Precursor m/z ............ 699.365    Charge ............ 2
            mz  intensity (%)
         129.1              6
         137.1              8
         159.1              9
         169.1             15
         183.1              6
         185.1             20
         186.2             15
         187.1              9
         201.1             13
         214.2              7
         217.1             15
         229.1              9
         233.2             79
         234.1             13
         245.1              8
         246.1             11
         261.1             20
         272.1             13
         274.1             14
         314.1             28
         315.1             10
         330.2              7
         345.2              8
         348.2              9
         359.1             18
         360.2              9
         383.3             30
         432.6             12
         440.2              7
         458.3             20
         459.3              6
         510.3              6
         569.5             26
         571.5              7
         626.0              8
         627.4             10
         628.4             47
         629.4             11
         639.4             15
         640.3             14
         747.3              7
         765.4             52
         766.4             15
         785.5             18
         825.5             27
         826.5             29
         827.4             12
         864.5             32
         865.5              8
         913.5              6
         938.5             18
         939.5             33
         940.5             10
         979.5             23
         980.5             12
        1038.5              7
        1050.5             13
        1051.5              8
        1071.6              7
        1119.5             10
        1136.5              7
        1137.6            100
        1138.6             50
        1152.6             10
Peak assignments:
| m/z | ion |
|---|---|
| 185.1 | y1 +R[Label:13C(6)15N(4)] |
| 272.1 | y2 +S |
| 458.3 | y3 +W |
| 571.5 | y4 +I |
| 628.4 | y5 +G |
| 765.4 | y6 +H |
| 383.3 | y6^2 |
| 864.5 | y7 +V |
| 979.5 | y8 +D |
| 1050.5 | y9 +A |
| 1137.6 | y10 +S |
| 569.5 | y10^2 |
| 626.0 | y11^2 +I |
| 261.1 | b2 +FI |
| 348.2 | b3 +S |
| 440.2 | y3-18 |
| 747.3 | y6-18 |
| 330.2 | b3-18 |
| 233.2 | a2 |
| 159.1 | immonium W |
| 459.3 | y3 13C |
| 629.4 | y5 13C |
| 766.4 | y6 13C |
| 865.5 | y7 13C |
| 980.5 | y8 13C |
| 1051.5 | y9 13C |
| 1138.6 | y10 13C |
Sequence: FISADVHGIWSR[Label:13C(6)15N(4)] [99%]
Mods: a heavy SILAC label on R12; Calculated monoisotopic mass: 1396.7127 Da; Taxon: Homo sapiens; Order taken from the database: none

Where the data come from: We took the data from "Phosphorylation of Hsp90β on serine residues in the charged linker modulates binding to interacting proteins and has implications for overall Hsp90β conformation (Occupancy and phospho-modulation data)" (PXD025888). In terms of species, the sample is from Homo sapiens. MS used: Orbitrap Fusion. Fragment m/z values are accurate only to about 0.5.